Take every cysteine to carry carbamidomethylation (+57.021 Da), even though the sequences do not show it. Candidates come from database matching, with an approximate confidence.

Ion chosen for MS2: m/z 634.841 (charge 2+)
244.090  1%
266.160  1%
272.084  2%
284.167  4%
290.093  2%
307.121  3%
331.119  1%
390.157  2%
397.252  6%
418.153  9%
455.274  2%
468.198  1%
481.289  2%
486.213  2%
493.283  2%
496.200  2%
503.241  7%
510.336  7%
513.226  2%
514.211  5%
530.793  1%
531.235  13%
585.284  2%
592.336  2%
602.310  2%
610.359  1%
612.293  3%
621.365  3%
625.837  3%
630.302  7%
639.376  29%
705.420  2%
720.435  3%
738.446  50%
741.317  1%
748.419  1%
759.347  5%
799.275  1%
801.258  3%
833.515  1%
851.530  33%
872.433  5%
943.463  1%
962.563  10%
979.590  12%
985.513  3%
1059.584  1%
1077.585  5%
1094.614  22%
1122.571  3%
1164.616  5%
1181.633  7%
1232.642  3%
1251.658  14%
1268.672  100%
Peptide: SSDQLVEIIHK (0.99)
Intensity explained: 89%; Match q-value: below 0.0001; Protein: S-adenosylmethionine synthase (PDIGIT_LOCUS8269, A0A9W4UFV8); Residues: 337-347; Taxon: Periconia digitata; Observed mass: 1267.667 Da; Stretches of unproven order: none
Peak assignments:
y2: 284.167
y3: 397.252
y4: 510.336
y5: 639.376
y6: 738.446
y7: 851.530
y8: 979.590
y9: 1094.614
y10: 1181.633
b3: 290.093
b4: 418.153
b5: 531.235
b6: 630.302
b7: 759.347
b8: 872.433
b9: 985.513
b10: 1122.571
y2-18: 266.160
y5-18: 621.365
y6-18: 720.435
y7-18: 833.515
y8-17: 962.563
y8-18^2+: 481.289
y9-17: 1077.585
y10-17: 1164.616
b3-18: 272.084
b5-18: 513.226
b5-17: 514.211
b6-18: 612.293
a4: 390.157
a5: 503.241
a6: 602.310
precursor-18^2+: 625.837
precursor: 1268.672
internal-DQ: 244.090

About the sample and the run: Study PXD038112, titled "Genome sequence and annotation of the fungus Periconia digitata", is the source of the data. Species: Periconia digitata. Proteins were digested with trypsin. The mass spectrometer used for acquisition was timsTOF Pro.